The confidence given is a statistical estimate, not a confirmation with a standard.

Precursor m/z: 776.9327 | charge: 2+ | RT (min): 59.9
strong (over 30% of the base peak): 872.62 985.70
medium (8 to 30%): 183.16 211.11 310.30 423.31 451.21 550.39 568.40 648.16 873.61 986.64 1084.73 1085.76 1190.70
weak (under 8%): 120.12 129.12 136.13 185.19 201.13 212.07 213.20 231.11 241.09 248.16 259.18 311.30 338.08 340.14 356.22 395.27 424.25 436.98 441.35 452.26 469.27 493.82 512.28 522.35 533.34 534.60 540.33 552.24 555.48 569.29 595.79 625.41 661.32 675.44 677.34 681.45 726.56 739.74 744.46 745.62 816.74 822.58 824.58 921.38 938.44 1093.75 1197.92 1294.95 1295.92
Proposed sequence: EEPIVIPNQTAITK, 99%
Molecular formula: C69H117N17O23
Calculated monoisotopic mass: 1551.8508 Da
Intensity explained: 59%
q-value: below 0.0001
Protein: SPFH domain / Band 7 family protein (TGME49_222210, S8GU03)
Fragment matches: y2 at 248.16, y5 at 533.34, y8 at 872.62, y8²⁺ at 436.98, y9 at 985.70, y10 at 1084.73, y11 at 1197.92, y12 at 1294.95, y12²⁺ at 648.16, b2 at 259.18, b3 at 356.22, b4 at 469.27, b5 at 568.40, b6 at 681.45, y1-H2O at 129.12, b2-H2O at 241.09, b4-H2O at 451.21, b5-H2O at 550.39, a4 at 441.35, a5 at 540.33, b5 iso1 at 569.29, y8 iso1 at 873.61, y9 iso1 at 986.64, y10 iso1 at 1085.76, y12 iso1 at 1295.92

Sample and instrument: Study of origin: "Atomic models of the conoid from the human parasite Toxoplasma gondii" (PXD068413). Derived from Toxoplasma gondii. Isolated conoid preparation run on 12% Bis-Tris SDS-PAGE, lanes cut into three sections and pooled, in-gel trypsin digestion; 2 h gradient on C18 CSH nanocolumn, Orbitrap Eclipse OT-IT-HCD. Enzyme used for proteolysis: trypsin. Measurements were performed with Orbitrap Eclipse as the instrument. Fragment masses are of low resolution, good to about 0.5 m/z.